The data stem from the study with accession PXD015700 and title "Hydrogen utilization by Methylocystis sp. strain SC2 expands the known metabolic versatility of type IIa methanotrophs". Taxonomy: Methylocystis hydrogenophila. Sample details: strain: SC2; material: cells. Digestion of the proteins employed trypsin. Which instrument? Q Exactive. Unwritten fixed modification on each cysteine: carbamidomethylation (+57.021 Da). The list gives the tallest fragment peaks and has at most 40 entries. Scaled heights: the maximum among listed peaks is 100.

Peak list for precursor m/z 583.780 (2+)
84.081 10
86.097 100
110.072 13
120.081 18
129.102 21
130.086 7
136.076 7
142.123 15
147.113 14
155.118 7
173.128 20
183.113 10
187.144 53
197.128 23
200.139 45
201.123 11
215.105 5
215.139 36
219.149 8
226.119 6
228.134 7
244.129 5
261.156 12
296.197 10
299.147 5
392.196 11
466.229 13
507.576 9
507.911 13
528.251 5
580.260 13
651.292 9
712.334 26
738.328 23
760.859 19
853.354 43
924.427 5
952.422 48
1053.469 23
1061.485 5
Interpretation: ITVDSAGMMNK 0.99
PTMs: none; Calculated mass: 1165.5471 Da; Matched intensity: 69%; Protein match: 1-deoxy-D-xylulose 5-phosphate reductoisomerase (dxr, A0ABX6EGV2); Stretches of unproven order: G7-M8
Peak identities: 84.081 [K-NH3 immonium], 86.097 [L/I immonium], 129.102 [y1-H2O], 130.086 [y1-NH3], 147.113 [y1], 173.128 [internal TV-CO], 183.113 [internal TV-H2O], 187.144 [a2], 197.128 [b2-H2O], 201.123 [internal TV], 215.139 [b2], 244.129 [y2-NH3], 261.156 [y2], 296.197 [b3-H2O], 392.196 [y3], 580.260 [y5], 651.292 [y6], 738.328 [y7], 853.354 [y8], 952.422 [y9], 1053.469 [y10]